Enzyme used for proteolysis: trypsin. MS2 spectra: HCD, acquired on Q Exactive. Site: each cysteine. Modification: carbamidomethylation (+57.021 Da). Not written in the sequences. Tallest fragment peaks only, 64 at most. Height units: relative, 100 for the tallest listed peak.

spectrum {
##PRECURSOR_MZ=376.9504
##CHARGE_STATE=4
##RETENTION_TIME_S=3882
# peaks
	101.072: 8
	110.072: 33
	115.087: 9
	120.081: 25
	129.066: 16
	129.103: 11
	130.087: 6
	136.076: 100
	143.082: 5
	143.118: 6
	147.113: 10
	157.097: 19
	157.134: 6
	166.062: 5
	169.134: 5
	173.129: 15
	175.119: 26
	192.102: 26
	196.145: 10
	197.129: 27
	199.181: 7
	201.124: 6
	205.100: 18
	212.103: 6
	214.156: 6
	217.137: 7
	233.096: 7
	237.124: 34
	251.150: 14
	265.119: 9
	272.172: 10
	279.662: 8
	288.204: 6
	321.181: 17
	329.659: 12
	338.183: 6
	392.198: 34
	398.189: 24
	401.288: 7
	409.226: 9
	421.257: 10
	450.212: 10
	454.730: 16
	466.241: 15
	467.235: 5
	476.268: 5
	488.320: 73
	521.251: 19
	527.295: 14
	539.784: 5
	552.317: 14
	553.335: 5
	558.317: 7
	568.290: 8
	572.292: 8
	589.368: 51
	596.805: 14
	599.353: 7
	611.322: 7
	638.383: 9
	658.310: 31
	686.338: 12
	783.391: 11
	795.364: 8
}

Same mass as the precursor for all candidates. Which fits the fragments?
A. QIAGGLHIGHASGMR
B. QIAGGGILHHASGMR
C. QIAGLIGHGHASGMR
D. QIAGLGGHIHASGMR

QIAGGGILHHASGMR, option B. Matched b and y fragment ions: 8 for A, 11 for B, 7 for C and 8 for D.

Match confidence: 99%
Annotated peaks:
101.072 a1
110.072 imm(H)
175.119 y1
214.156 a2
329.659 y6++
398.189 y7++
421.257 GILH internal
450.212 y4
454.730 y8++
466.241 b6-H2O
521.251 y5
539.784 y10++
568.290 y11++
596.805 y12++
658.310 y6
795.364 y7